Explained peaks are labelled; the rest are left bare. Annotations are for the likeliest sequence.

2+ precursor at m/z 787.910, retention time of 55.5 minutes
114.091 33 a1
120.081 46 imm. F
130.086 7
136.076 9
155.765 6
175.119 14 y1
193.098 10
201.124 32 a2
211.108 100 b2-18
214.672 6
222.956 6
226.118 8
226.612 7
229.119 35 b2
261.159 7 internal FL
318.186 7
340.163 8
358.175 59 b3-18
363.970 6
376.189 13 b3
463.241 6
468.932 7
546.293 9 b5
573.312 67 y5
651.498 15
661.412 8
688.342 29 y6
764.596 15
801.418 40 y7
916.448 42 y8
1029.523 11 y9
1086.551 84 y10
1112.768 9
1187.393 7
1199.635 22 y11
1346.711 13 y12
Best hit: [+42.0106]-VSFLGLDLDAQQAR
Estimated probability: 99%
Modified residues: acetylation on the N-terminus
Cleavages seen: 9 of 13
Protein match: Angiotensin-converting enzyme (ACE, P12821)
Position in protein: 1243-1256
Observed mass: 1573.805 Da

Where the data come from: Taxonomy: Homo sapiens. Sample details: material: ejaculated spermatozoa. The digest was prepared with trypsin. Fragmentation mode: HCD.